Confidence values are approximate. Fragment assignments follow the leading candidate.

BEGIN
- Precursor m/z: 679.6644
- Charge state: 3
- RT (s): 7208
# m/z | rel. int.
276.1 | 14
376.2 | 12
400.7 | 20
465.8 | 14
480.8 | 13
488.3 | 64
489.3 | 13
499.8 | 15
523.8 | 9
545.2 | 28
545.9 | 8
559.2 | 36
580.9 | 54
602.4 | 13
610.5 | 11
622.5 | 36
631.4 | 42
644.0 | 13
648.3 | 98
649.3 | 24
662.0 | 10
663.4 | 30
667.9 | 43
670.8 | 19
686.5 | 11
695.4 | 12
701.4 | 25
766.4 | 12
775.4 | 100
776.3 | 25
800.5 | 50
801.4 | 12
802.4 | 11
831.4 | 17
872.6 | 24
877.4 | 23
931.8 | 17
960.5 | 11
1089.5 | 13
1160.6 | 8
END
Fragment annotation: {"276.1": "y(2)", "488.3": "y(4)", "648.3": "y(5)", "776.3": "y(6)", "877.4": "y(7)", "602.4": "b(3)", "701.4": "b(4)", "800.5": "b(5)", "400.7": "b(5)^2+", "960.5": "b(6)", "480.8": "b(6)^2+", "1089.5": "b(7)", "545.2": "b(7)^2+", "1160.6": "b(8)", "580.9": "b(8)^2+", "631.4": "b(9)^2+", "695.4": "b(10)^2+", "775.4": "b(11)^2+", "931.8": "b(14)^2+", "465.8": "y(8)-H2O^2+", "622.5": "b(9)-H2O^2+", "686.5": "b(10)-H2O^2+", "766.4": "b(11)-H2O^2+", "872.6": "b(13)-H2O^2+", "489.3": "y(4) M+1", "649.3": "y(5) M+1", "801.4": "b(5) M+1"}
Rank 1: (tmt)-IMQVVC(cam)EATQC(cam)PDTR
P(correct): 99%
Runners-up: none in contention
Modifications: a TMT 6/10/11-plex tag on the N-terminus, carbamidomethylation on C6 and carbamidomethylation on C11 | Calculated monoisotopic mass: 2035.9692 Da | Error: +1.1 ppm | Intensity explained: 77% | Protein: Importin subunit beta-1 (KPNB1, Q14974) | Protein positions: 218-232 | Organism: Homo sapiens | Observed mass: 2035.971 Da | Order not shown by the fragments: I1-Q3, P12-D13

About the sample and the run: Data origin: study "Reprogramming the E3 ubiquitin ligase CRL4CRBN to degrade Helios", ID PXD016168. Organism of origin: Homo sapiens. Conditions of this sample: run type: fraction series; strain: Jurkat; material: cells; health: T-cell acute lymphoblastic leukemia cell line; time: 4 hours; tmt channels: vehicle (DMSO) x3, ALV1 1 µM, ALV2 1 µM; fraction: 5. enzyme=trypsin. The measurements used Orbitrap Fusion Lumos as the mass spectrometer and CID for fragmentation. The fragment scans are low resolution (about ±0.5 m/z).